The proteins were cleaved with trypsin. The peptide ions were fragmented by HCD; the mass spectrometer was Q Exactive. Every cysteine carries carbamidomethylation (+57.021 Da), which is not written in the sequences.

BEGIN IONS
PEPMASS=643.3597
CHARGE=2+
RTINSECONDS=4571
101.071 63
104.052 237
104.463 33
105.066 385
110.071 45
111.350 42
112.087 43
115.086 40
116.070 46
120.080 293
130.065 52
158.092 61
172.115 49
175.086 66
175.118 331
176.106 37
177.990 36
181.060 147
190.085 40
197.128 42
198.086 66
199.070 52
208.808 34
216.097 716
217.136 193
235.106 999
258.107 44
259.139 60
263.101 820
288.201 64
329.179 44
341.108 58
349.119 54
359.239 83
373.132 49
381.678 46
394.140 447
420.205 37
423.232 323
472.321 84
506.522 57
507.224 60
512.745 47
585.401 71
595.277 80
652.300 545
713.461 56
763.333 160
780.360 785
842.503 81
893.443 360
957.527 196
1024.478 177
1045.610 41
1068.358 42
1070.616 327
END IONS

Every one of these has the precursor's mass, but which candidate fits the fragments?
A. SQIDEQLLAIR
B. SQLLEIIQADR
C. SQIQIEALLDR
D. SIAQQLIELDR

Pick A, SQIDEQLLAIR.

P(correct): 99%
Interpreted peaks: b2 216.097; y1 175.118; y9 1070.616; y8 957.527; y4 472.321; y3 359.239; y7 842.503; y5 585.401; b2-H2O 198.086; y2 288.201; Q immonium 101.071; y1-NH3 158.092; y6 713.461; b2-NH3 199.070; internal-DEQ 373.132; b3 329.179; R-NH3 immonium 112.087
Probable co-eluting peptide: DFMIQGGDFTR [z=2] - b2 263.101; b3 394.140; y3 423.232; b4 507.224; y5 595.277; y6 652.300; y7 780.360; y8 893.443; y9 1024.478